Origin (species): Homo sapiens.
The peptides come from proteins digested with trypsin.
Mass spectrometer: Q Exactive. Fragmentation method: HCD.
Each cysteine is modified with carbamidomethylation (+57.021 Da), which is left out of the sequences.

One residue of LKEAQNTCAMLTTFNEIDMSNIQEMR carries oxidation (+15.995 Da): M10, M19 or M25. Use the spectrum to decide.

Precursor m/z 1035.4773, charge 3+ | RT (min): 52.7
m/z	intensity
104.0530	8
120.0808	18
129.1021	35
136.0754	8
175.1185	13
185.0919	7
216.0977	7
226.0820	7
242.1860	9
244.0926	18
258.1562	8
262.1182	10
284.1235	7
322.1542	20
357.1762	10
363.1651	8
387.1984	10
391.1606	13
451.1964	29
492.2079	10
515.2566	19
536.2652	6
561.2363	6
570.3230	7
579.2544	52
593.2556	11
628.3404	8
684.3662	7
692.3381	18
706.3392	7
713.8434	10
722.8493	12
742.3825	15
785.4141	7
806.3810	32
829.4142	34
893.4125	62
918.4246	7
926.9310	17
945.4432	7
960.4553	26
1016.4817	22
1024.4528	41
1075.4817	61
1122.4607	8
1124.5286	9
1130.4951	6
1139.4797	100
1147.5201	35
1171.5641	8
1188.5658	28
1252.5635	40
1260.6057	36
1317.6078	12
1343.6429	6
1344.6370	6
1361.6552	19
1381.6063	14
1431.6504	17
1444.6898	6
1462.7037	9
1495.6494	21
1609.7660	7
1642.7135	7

Judged by y4+ at 579.2544, y6+ at 806.3810 and y7+ at 893.4125, the fit is to M25 and not to M19. Localization to M25 is in line with y4+ at 579.2544, y7+ at 893.4125 and y9+ at 1139.4797; localization to M10 is not. The site is M25, that is, LKEAQNTCAMLTTFNEIDMSNIQEM(+15.99)R.

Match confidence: 0.98
Ions assigned: Imm-M at 104.0530; Imm-F at 120.0808; y1+ at 175.1185; int NT at 216.0977; int NE-H2O at 226.0820; b2+ at 242.1860; int NE at 244.0926; y2-CH4SO+ at 258.1562; int FN at 262.1182; y2+ at 322.1542; int NEI at 357.1762; int TFN at 363.1651; y3-CH4SO+ at 387.1984; int FNE at 391.1606; y3+ at 451.1964; int TFNE at 492.2079; y4-CH4SO+ at 515.2566; b5+ at 570.3230; y4+ at 579.2544; y5-CH4SO+ at 628.3404; b6+ at 684.3662; y5+ at 692.3381; b13-H2O++ at 722.8493; y6-CH4SO+ at 742.3825; b7+ at 785.4141; y6+ at 806.3810; y7-CH4SO+ at 829.4142; y7+ at 893.4125; b16-NH3++ at 918.4246; b16++ at 926.9310; b8+ at 945.4432; y8-CH4SO+ at 960.4553; b9+ at 1016.4817; y8+ at 1024.4528; y9-CH4SO+ at 1075.4817; y9-NH3+ at 1122.4607; b10-NH3+ at 1130.4951; y9+ at 1139.4797; b10+ at 1147.5201; y10-CH4SO+ at 1188.5658; y10+ at 1252.5635; b11+ at 1260.6057; y11-CH4SO+ at 1317.6078; b12-H2O+ at 1343.6429; b12-NH3+ at 1344.6370; b12+ at 1361.6552; y11+ at 1381.6063; y12-CH4SO+ at 1431.6504; b13-H2O+ at 1444.6898; b13+ at 1462.7037; y12+ at 1495.6494; b14+ at 1609.7660; y13+ at 1642.7135